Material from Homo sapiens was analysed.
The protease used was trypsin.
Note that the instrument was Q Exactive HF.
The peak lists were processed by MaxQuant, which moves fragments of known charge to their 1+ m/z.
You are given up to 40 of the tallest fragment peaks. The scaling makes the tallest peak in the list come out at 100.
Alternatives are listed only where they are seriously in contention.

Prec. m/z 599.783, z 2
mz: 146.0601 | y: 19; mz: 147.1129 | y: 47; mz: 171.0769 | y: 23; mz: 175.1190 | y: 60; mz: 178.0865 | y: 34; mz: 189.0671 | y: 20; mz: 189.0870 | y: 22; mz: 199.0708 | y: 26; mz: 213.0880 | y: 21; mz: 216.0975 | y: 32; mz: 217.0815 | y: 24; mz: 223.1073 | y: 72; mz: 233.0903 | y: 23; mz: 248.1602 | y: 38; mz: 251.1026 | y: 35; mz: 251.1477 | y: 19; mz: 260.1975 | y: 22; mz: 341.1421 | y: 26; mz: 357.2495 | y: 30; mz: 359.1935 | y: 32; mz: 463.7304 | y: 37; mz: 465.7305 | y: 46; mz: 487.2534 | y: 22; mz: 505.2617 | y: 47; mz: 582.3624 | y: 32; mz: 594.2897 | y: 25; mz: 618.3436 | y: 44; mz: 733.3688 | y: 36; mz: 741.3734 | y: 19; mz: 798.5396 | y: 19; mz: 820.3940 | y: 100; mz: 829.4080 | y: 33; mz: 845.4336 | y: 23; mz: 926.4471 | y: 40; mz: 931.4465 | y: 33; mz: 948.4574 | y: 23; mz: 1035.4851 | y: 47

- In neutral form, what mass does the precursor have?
  1197.551 Da, calculated as (m/z − 1.00728) × 2.

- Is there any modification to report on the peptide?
  The answer is no.

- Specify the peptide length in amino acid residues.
  Peptide length = 10 residues.

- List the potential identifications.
  YSQSDLEQTK, probability 0.99

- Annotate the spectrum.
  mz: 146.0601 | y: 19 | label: unknown; mz: 147.1129 | y: 47 | label: y1; mz: 171.0769 | y: 23 | label: unknown; mz: 175.1190 | y: 60 | label: unknown; mz: 178.0865 | y: 34 | label: unknown; mz: 189.0671 | y: 20 | label: unknown; mz: 189.0870 | y: 22 | label: unknown; mz: 199.0708 | y: 26 | label: unknown; mz: 213.0880 | y: 21 | label: unknown; mz: 216.0975 | y: 32 | label: int. SQ; mz: 217.0815 | y: 24 | label: unknown; mz: 223.1073 | y: 72 | label: a2; mz: 233.0903 | y: 23 | label: b2-H2O; mz: 248.1602 | y: 38 | label: y2; mz: 251.1026 | y: 35 | label: b2; mz: 251.1477 | y: 19 | label: unknown; mz: 260.1975 | y: 22 | label: unknown; mz: 341.1421 | y: 26 | label: unknown; mz: 357.2495 | y: 30 | label: unknown; mz: 359.1935 | y: 32 | label: y3-NH3; mz: 463.7304 | y: 37 | label: unknown; mz: 465.7305 | y: 46 | label: y8-H2O++; mz: 487.2534 | y: 22 | label: y4-H2O; mz: 505.2617 | y: 47 | label: y4; mz: 582.3624 | y: 32 | label: unknown; mz: 594.2897 | y: 25 | label: unknown; mz: 618.3436 | y: 44 | label: y5; mz: 733.3688 | y: 36 | label: y6; mz: 741.3734 | y: 19 | label: unknown; mz: 798.5396 | y: 19 | label: unknown; mz: 820.3940 | y: 100 | label: y7; mz: 829.4080 | y: 33 | label: unknown; mz: 845.4336 | y: 23 | label: unknown; mz: 926.4471 | y: 40 | label: unknown; mz: 931.4465 | y: 33 | label: y8-NH3; mz: 948.4574 | y: 23 | label: y8; mz: 1035.4851 | y: 47 | label: y9

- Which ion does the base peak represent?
  The identity of the m/z 820.3940 peak is y7: the last 7 residues (SDLEQTK), charge 1+.

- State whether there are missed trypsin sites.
  None.

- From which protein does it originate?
  Structural maintenance of chromosomes protein 1A (SMC1A, Q14683), residues 714 to 723.